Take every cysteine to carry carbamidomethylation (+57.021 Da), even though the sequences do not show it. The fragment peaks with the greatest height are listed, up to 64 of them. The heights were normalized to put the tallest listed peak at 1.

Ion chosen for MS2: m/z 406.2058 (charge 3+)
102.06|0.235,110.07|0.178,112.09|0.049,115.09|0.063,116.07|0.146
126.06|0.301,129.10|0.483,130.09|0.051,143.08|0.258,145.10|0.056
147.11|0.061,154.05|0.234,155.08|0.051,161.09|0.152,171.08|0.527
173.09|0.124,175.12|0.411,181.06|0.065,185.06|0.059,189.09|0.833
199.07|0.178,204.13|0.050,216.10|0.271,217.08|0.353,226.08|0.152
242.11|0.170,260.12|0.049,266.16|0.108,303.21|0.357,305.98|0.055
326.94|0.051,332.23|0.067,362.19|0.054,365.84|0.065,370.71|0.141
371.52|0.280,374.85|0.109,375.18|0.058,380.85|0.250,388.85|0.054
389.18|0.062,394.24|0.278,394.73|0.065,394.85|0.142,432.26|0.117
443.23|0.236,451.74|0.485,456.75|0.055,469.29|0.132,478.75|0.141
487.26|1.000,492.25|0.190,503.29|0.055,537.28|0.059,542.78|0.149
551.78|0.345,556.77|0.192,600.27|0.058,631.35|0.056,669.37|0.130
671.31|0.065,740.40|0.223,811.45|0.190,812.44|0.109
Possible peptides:
1. NEADRQAEKR, 0.99
Precursor error: -0.0 ppm
Backbone bonds with an ion: 9 of 9
Source protein: Phosphatase and actin regulator 4 (PHACTR4, Q8IZ21)
Position in protein: 608-617
Organism: Homo sapiens
Measured neutral mass: 1215.596 Da
Residues the ladder does not order: none
Ion assignments:
102.06 → immonium E
112.09 → immonium R-17
175.12 → y1
216.10 → a2
226.08 → b2-18
303.21 → y2
394.24 → y6^2+
432.26 → y3
443.23 → y7-17^2+
451.74 → y7^2+
478.75 → y8-17^2+
487.26 → y8^2+
503.29 → y4
542.78 → y9-18^2+
551.78 → y9^2+
631.35 → y5

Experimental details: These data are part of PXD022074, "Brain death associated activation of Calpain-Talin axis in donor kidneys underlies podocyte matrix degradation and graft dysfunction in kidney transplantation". The material is from Homo sapiens. Sample conditions: run type: fraction series; material: kidney cortex biopsy, pooled; fraction: gel slice 08. Protease: trypsin. The instrument was Q Exactive HF.